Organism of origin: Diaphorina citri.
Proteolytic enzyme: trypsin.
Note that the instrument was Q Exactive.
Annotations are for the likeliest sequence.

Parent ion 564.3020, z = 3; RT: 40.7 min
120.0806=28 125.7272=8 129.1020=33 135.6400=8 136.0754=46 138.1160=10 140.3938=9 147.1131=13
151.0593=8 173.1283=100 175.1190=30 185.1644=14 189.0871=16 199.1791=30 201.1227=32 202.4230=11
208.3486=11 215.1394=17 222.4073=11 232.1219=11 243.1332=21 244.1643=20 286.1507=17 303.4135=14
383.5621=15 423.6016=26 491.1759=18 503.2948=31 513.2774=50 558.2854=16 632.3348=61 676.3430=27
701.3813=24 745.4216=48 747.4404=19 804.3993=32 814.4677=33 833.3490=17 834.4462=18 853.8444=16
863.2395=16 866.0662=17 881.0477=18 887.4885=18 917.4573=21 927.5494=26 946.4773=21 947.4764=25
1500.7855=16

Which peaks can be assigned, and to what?
175.1190 → y1 +R
503.2948 → y4 +SIQ
632.3348 → y5 +E
745.4216 → y6 +L
887.4885 → y8 +AA
513.2774 → b4
676.3430 → b5 +Y
804.3993 → b6 +Q
946.4773 → b8 +AA
286.1507 → y2-NH3
136.0754 → immonium Y

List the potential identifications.
NRLEYQAALESIQR
Confidence: confident, 99%
Could also be: nothing close

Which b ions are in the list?
b4, b5, b6 and b8.

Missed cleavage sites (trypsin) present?
Uncut after R2; total 1.